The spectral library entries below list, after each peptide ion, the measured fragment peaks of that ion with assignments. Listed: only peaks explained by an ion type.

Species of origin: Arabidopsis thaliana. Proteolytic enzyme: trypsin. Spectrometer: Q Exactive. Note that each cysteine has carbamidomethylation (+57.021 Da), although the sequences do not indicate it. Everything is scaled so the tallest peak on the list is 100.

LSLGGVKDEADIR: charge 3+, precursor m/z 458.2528
527.329 100 b6
530.275 94 y10^2
586.819 67 y11^2
603.310 19 y5
630.336 81 y12^2
718.344 66 y6
846.430 61 y7
1059.535 35 y10
Estimated confidence: 98%

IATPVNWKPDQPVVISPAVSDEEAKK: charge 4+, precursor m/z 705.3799
453.233 3 y8^2
475.282 3 y4
537.280 29 y10^2
580.799 23 y11^2
604.329 8 y5
616.835 9 b11-18^2
625.345 5 int. PVNWK
634.092 5 y23^4
636.337 4 int. PDQPVV
637.335 6 y12^2
665.361 4 b12-18^2
686.872 7 y13^2
714.883 8 b13-18^2
719.353 10 y6
723.901 4 b13^2
764.423 16 b7-18
784.936 6 y15^2
806.388 45 y7
864.473 3 b16-18^2
905.458 28 y8
954.998 4 y18^2
976.496 19 y9
1055.537 3 y10-18
1073.547 100 y10
1142.571 4 y11-18
1160.582 76 y11
1169.113 5 y21^2
1232.653 3 b11-18
1250.658 3 b11
1273.664 46 y12
1372.733 36 y13
1471.804 5 y14
1568.861 4 y15
Estimated confidence: 99%